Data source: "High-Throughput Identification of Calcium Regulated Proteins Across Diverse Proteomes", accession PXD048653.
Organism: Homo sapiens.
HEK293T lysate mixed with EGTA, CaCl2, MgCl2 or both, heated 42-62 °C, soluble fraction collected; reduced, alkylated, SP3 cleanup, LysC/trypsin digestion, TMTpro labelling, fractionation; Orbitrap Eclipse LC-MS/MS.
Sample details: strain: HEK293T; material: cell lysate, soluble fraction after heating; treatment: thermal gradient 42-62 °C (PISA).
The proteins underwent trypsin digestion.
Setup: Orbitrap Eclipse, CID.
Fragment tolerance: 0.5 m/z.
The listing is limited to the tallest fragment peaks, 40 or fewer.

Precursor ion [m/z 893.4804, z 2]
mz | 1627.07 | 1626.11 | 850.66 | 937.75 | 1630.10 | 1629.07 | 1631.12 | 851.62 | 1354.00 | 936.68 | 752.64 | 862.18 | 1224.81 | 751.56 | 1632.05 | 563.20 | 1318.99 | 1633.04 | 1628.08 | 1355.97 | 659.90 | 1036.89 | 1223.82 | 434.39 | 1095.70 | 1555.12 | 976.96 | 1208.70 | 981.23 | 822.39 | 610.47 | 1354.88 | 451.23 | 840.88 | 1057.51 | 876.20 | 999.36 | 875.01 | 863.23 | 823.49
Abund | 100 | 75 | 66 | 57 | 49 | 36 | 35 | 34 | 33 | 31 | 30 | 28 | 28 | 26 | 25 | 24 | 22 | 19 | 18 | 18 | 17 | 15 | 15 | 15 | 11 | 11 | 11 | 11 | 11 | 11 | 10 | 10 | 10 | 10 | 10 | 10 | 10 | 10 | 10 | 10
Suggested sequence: (tmtpro)-EEGMVPFIFVGTR
Estimated confidence: 90%
Mods: a TMTpro tag on the N-terminus
Chemical formula: C76[13C]7H129N17[15N]2O22S
Calculated monoisotopic mass: 1784.9456 Da
Precursor mass error: +0.4 ppm
Share of listed intensity explained: 20%
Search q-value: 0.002
Protein's organism: Homo sapiens
Neutral mass: 1784.946 Da
Order not shown by the fragments: G3-M4, P6-F9, V10-R13
Labelled peaks:
m/z 936.68: y8
m/z 1223.82: y11
m/z 434.39: b1
m/z 751.56: b4
m/z 850.66: b5
m/z 1354.88: b9
m/z 851.62: b5+i